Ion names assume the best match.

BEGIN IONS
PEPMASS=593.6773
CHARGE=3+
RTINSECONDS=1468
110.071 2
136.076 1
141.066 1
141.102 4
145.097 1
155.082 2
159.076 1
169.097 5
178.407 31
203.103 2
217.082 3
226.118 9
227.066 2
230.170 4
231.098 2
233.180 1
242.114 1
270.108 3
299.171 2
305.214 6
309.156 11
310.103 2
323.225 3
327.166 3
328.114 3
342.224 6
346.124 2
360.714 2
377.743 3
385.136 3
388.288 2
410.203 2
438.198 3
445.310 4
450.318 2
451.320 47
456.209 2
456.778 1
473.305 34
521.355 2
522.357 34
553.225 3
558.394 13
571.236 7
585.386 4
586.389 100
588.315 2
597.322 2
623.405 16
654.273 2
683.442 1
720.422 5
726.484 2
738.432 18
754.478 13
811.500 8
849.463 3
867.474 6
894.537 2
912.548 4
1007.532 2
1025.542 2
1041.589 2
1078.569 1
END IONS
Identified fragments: 586.39 b3, 451.32 y1, 522.36 y2, 473.31 b2, 738.43 y4, 623.41 y3, 558.39 a3, 754.48 b5, 226.12 int PAG, 811.50 b6, 571.24 int PAGTED, 867.47 y5, 305.21 tag ion, 720.42 y4-H2O, 169.10 int PA, 141.10 int PA-CO, 445.31 a2, 912.55 b7, 328.11 int TED-H2O, 327.17 int PAGT, 849.46 y5-H2O, 217.08 int DT, 588.32 y9-H2O 2+, 894.54 b7-H2O, 360.71 y4-H2O 2+, 1007.53 y7-H2O, 456.21 int PAGTE, 231.10 int TE, 726.48 a5, 203.10 int TE-CO, 1041.59 b8, 597.32 y9 2+, 1025.54 y7, 346.12 int TED, 683.44 b4, 1078.57 y8-H2O, 141.07 int GT-H2O, 159.08 int GT
Best match: (tmtpro)-PALPAGTEDTAK(tmtpro)
Confidence in the match: 0.99
Chemical formula: C66[13C]14H133N15[15N]4O25
Monoisotopic mass: 1778.0071 Da
Intensity explained: 79%
Bond coverage: 10 of 11
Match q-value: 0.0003
Residues the ladder does not order: P1-A2

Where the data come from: Sampled organism(s): Homo sapiens. Recorded for this sample: strain: HCT116; material: cell lysate; extract: soluble fraction after 48-58 °C heat gradient; multiplexed treatments: water control, O-acetyl-ADP-ribose, ADP-ribose, nicotinamide, NAD, AMP (1 mM each). Digestion enzyme: trypsin. Fragmentation by HCD; spectra measured on Orbitrap Fusion Lumos.